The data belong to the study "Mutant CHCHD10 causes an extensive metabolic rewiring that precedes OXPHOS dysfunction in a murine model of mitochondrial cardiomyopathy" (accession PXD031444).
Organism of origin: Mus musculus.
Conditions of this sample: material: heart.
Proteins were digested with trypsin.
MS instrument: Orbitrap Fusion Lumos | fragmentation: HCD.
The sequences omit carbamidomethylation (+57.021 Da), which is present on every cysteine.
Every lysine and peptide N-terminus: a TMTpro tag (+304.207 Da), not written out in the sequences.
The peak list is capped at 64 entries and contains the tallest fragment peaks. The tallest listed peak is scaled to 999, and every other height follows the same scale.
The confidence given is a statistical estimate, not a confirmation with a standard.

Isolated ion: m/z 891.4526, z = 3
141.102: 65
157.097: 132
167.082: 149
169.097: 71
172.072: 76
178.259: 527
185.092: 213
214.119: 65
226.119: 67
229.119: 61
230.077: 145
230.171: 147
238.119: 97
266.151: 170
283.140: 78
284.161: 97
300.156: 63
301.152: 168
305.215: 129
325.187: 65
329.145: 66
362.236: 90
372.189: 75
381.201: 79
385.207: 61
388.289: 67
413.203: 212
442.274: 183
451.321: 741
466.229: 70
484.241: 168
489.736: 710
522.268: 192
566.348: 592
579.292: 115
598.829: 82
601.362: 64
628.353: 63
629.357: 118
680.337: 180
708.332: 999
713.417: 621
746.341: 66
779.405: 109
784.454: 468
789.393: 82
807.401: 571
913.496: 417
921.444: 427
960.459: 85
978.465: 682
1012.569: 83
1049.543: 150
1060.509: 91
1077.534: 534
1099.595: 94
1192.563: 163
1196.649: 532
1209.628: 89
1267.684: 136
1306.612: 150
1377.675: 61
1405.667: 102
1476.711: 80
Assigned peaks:
* 451.321 = y1
* 566.348 = y2
* 713.417 = y3
* 784.454 = y4
* 913.496 = y5
* 1012.569 = y6
* 1099.595 = y7
* 1196.649 = y8
* 598.829 = y8 2+
* 1267.684 = y9
* 362.236 = b1
* 522.268 = b2
* 579.292 = b3
* 708.332 = b4
* 807.401 = b5
* 921.444 = b6
* 978.465 = b7
* 1077.534 = b8
* 1192.563 = b9
* 1306.612 = b11
* 1405.667 = b12
* 1476.711 = b13
* 789.393 = b5-H2O
* 960.459 = b7-H2O
* 1060.509 = b8-NH3
* 680.337 = a4
* 779.405 = a5
* 1049.543 = a8
* 1377.675 = a12
* 141.102 = int(AP-CO)
* 157.097 = int(GV)
* 167.082 = int(PS-H2O)
* 169.097 = int(AP)
* 172.072 = int(NG)
* 185.092 = int(PS)
* 214.119 = int(VN)
* 229.119 = int(EV)
* 230.077 = int(N(deam)GG)
* 266.151 = int(PSV-H2O)
* 284.161 = int(PSV)
* 300.156 = int(VEA)
* 325.187 = int(GVAP)
* 329.145 = int(GVN(deam)G)
* 413.203 = int(PSVE)
* 484.241 = int(PSVEA)
* 305.215 = cleaved tag
Proposed peptides:
#1 GCGEVNGVN(deam)GGVAPSVEAFDK (99%)
Monoisotopic mass: 2671.3409 Da
Precursor error: -1.8 ppm
Bond coverage: 19 of 20
Protein match: Adenylyl cyclase-associated protein 2 (Cap2, Q9CYT6)
Neutral mass: 2671.336 Da
Order not fixed by the main ion series: none